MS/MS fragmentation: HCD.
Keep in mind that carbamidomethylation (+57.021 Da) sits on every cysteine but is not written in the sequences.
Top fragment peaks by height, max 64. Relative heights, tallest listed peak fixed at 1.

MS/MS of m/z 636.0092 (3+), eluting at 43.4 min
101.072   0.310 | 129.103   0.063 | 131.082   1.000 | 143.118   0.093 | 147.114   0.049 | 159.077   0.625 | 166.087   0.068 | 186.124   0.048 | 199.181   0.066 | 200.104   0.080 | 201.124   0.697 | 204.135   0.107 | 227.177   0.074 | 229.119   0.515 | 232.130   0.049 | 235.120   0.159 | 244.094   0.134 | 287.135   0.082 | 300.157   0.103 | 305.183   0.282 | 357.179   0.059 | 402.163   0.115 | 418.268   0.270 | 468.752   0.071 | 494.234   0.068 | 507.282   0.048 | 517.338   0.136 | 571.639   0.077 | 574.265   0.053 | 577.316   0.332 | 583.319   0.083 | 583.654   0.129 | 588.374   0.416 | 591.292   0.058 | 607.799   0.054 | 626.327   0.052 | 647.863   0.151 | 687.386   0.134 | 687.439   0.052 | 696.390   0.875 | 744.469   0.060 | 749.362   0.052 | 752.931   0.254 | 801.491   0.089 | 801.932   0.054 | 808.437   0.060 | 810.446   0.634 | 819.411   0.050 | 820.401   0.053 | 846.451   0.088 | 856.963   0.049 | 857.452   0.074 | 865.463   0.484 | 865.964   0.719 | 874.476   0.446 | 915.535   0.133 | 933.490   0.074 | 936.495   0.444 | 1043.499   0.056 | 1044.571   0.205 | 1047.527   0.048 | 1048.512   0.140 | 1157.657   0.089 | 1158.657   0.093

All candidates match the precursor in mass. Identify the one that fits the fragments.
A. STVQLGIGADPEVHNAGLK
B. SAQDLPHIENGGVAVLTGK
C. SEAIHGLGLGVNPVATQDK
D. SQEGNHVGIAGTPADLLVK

Result: B, SAQDLPHIENGGVAVLTGK. Matches (b and y ions) = 1 for A, 21 for B, 1 for C and 3 for D.

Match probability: 99%
Interpreted peaks: imm(Q) = 101.072, y1-H2O = 129.103, a2 = 131.082, y1 = 147.114, b2 = 159.077, y2-H2O = 186.124, int(AQ) = 200.104, y4-NH3(2+) = 201.124, y2 = 204.135, int(DL) = 229.119, int(PH) = 235.120, int(QD) = 244.094, b3 = 287.135, y3 = 305.183, int(QDL) = 357.179, b4 = 402.163, y4 = 418.268, y5 = 517.338, y17(3+) = 583.319, y17(3+) isotope = 583.654, y6 = 588.374, int(PHIEN) = 591.292, y13(2+) = 647.863, y14-H2O(2+) = 687.386, y7 = 687.439, y14(2+) = 696.390, y8 = 744.469, b7 = 749.362, y15(2+) = 752.931, y9 = 801.491, y16-NH3(2+) = 801.932, y16(2+) = 810.446, y17-H2O(2+) = 865.463, y17-NH3(2+) = 865.964, y17(2+) = 874.476, y10 = 915.535, y11 = 1044.571, y12 = 1157.657, y12 isotope = 1158.657